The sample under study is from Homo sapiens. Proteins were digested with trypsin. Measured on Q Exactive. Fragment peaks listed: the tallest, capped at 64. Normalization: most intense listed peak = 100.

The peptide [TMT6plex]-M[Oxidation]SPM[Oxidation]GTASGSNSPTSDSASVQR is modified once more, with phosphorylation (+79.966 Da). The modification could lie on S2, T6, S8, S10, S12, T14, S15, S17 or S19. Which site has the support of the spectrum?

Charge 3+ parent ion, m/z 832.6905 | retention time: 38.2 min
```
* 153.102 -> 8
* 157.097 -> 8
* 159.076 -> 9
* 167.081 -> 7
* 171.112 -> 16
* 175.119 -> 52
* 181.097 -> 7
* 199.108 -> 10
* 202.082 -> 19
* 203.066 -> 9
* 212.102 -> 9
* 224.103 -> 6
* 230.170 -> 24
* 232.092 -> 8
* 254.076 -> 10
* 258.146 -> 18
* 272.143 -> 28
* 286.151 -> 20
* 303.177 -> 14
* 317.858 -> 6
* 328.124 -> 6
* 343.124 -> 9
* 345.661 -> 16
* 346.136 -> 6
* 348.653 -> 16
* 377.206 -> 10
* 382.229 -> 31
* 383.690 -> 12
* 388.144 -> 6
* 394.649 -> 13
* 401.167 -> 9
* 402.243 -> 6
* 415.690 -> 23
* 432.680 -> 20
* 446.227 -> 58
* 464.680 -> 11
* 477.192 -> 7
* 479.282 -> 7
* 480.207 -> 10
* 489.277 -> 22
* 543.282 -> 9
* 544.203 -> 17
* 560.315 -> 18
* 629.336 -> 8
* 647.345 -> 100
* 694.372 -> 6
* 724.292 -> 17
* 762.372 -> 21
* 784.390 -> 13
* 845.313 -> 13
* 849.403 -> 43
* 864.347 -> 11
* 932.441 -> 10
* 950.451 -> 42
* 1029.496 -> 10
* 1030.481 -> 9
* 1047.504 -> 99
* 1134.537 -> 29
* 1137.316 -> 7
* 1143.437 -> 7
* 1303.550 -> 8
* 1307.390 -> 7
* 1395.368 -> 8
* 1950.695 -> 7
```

Fits S2, not T6: b2 at 544.203 and b5 at 845.313. A fit to b2 at 544.203 and b5 at 845.313 is obtained with S2 and not with S8. When tested against b2 at 544.203 and b5 at 845.313, the placement at S2 holds and the placement at S10 does not. So it is S2: [TMT6plex]-M[Oxidation]S[Phospho]PM[Oxidation]GTASGSNSPTSDSASVQR.

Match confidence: very high
Identified fragments: 159.076 (internal GT), 171.112 (internal PT-28), 175.119 (y1), 181.097 (internal PT-18), 199.108 (internal PT), 202.082 (internal SN), 203.066 (internal SD), 230.170 (cleaved tag), 232.092 (internal SGS), 258.146 (internal ASV), 286.151 (y2-17), 303.177 (y2), 346.136 (internal SGSN), 377.206 (b1), 401.167 (internal PTSD), 402.243 (y3), 446.227 (b2-98), 480.207 (b2-64), 489.277 (y4), 543.282 (b3-98), 544.203 (b2), 560.315 (y5), 629.336 (y6-18), 647.345 (y6), 724.292 (b4-64), 762.372 (y7), 845.313 (b5), 849.403 (y8), 932.441 (y9-18), 950.451 (y9), 1029.496 (y10-18), 1030.481 (y10-17), 1047.504 (y10), 1134.537 (y11), 1143.437 (b9-18)